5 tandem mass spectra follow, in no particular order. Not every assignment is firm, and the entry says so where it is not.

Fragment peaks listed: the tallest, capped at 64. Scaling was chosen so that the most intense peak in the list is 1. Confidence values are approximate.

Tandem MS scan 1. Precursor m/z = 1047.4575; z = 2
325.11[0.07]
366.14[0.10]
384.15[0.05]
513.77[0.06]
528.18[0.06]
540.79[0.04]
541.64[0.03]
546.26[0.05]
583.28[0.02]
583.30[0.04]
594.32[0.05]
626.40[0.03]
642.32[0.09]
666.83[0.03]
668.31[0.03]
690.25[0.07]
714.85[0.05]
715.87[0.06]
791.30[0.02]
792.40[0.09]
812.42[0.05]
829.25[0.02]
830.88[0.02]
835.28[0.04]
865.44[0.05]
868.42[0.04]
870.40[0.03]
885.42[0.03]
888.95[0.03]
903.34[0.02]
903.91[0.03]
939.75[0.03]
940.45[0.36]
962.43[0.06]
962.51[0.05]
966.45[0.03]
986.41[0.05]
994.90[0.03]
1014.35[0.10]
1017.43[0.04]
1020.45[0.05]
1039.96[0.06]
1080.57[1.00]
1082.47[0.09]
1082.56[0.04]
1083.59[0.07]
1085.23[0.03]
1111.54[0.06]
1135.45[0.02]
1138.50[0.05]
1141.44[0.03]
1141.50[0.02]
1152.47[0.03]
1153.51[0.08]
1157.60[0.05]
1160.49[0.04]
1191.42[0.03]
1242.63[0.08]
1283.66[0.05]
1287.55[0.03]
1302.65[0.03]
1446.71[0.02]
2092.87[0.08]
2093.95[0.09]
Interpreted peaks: no ion series assigned
Top candidate: not identified

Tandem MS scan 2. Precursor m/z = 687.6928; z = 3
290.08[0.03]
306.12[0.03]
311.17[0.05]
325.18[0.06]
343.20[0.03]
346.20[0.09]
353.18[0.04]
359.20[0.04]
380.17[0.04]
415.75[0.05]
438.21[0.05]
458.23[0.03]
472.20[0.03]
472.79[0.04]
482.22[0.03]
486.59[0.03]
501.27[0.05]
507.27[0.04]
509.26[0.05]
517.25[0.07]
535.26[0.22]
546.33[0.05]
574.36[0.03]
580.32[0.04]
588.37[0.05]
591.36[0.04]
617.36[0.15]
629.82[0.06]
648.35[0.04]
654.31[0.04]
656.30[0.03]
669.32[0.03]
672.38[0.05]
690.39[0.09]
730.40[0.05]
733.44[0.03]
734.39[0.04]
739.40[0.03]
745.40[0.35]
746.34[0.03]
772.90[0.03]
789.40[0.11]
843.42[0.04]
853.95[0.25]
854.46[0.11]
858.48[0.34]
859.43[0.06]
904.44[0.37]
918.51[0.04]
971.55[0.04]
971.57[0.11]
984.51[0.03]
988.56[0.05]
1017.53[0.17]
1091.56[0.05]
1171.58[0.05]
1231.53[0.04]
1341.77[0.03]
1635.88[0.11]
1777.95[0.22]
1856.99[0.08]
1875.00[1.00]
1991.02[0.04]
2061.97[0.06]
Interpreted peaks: no ion series assigned
Top candidate: unknown

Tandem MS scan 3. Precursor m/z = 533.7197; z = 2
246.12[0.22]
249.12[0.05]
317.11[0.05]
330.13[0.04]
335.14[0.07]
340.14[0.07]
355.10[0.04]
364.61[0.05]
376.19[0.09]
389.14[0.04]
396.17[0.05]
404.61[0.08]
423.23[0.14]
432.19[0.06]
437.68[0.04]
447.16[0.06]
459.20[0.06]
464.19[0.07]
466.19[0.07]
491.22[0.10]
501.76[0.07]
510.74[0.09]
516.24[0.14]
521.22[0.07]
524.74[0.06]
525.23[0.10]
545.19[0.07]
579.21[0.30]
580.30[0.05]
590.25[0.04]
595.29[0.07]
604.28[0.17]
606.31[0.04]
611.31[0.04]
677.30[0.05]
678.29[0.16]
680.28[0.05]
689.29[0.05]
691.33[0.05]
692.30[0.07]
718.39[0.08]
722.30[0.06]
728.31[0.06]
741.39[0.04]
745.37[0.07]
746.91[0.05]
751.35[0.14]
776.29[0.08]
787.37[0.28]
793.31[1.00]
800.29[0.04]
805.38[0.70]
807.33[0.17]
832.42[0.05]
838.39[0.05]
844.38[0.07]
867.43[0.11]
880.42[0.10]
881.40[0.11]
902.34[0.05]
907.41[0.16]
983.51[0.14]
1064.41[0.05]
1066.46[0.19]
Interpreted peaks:
464.19,y3 +EC(cam)R
579.21,y4 +D
678.29,y5 +V
793.31,y6 +D
389.14,b3 +C(cam)ID
447.16,y3-NH3
776.29,y6-NH3
246.12,a2
330.13,internal DVD
Top candidate: C(cam)IDVDEC(cam)R, probability 0.35; else C(cam)LDVDEC(cam)R, probability 0.35
I/L variants: identical fragment masses.

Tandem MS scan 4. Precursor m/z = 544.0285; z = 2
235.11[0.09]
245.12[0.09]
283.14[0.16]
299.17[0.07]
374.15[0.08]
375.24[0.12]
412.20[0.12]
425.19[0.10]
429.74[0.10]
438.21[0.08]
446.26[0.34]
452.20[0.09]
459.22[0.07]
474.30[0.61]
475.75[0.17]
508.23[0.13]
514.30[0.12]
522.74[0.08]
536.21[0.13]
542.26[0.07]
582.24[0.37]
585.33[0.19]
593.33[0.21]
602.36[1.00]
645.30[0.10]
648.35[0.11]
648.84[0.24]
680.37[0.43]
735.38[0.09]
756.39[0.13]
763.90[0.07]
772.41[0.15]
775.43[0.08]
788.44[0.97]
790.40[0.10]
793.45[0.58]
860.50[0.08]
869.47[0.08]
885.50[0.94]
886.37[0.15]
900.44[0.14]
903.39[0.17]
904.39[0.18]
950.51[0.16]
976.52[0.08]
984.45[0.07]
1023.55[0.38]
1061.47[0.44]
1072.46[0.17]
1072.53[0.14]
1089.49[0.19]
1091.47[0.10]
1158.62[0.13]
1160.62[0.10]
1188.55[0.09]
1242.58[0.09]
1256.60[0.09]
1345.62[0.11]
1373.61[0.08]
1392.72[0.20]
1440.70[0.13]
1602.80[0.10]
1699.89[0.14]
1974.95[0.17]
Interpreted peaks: no ion series assigned
Top candidate: no confident match

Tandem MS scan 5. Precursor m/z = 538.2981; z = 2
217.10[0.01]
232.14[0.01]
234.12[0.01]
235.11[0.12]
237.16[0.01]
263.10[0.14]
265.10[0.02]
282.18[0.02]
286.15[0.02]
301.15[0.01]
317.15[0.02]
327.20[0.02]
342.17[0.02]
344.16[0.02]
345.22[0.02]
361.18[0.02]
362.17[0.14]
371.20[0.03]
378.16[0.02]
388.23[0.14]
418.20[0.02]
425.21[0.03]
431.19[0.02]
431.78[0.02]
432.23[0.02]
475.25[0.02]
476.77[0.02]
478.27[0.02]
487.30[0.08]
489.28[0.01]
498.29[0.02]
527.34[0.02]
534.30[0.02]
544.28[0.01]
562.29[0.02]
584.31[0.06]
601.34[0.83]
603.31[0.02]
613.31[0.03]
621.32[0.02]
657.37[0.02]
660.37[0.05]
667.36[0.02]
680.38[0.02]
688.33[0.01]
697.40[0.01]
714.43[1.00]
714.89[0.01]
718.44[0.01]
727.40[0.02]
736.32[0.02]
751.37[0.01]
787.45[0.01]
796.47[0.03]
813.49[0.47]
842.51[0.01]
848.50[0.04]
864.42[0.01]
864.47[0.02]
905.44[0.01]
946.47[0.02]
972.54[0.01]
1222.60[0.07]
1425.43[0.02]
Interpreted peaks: no ion series assigned
Top candidate: no peptide assigned

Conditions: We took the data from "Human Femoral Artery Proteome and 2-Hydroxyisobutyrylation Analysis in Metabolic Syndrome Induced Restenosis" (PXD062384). The specimen is from Homo sapiens. The study examines how metabolic syndrome relates to restenosis after stenting in peripheral arterial disease, profiling the proteome and lysine 2-hydroxyisobutyrylation (Khib) in human femoral artery tissue. Whole-proteome and Khib-modified peptide analyses were performed on restenotic vessels from patients with and without metabolic syndrome. Cleavage enzyme: trypsin. The instrument in this experiment was timsTOF Pro. Where isotope peaks gave a fragment's charge, it was converted to its singly charged m/z.